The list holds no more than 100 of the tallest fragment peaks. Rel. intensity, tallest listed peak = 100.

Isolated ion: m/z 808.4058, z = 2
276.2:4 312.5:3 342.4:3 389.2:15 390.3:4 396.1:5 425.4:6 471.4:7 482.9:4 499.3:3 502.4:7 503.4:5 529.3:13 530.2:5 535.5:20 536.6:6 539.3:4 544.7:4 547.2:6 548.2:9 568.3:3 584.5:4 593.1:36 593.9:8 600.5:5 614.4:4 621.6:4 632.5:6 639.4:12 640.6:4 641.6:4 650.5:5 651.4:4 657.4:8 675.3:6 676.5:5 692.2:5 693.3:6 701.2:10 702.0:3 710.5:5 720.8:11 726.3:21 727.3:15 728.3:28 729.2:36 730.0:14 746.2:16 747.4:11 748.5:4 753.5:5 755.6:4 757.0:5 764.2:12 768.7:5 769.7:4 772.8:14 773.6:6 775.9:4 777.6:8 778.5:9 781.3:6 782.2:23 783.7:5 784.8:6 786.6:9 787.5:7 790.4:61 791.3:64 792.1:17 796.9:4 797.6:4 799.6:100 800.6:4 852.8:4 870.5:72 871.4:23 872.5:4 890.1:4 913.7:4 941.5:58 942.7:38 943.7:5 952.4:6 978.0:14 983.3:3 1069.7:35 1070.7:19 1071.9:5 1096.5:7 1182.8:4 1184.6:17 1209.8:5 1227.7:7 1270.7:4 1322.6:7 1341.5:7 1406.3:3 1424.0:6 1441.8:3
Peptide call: ASGTDDKAGSSHIITR [secure]
Formula: C65H110N22O26
Monoisotopic mass: 1614.7962 Da
Precursor mass error: +0.5 ppm
Matched intensity: 50%
Bond coverage: 11 of 15
Measured neutral mass: 1614.797 Da
Order taken from the database: S2-D5, G9-S10
Explained peaks: 276.2 = y2, 389.2 = y3, 502.4 = y4, 639.4 = y5, 726.3 = y6, 870.5 = y8, 941.5 = y9, 1069.7 = y10, 535.5 = y10++, 1184.6 = y11, 593.1 = y11++, 772.8 = y15++, 547.2 = b6, 675.3 = b7, 746.2 = b8, 1441.8 = b15, 529.3 = b6-H2O, 728.3 = b8-H2O, 1096.5 = b12-H2O, 1322.6 = b14-H2O, 729.2 = y14++ or b8-NH3, 799.6 = precursor-H2O++, 390.3 = y3 M+1, 530.2 = b6-H2O M+1, 640.6 = y5 M+1, 871.4 = y8 M+1, 1070.7 = y10 M+1

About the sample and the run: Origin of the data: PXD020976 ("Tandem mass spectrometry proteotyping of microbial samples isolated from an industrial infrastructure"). The proteins underwent trypsin digestion. Analysis was carried out on LTQ Orbitrap. Fragment masses are of low resolution, good to about 0.5 m/z.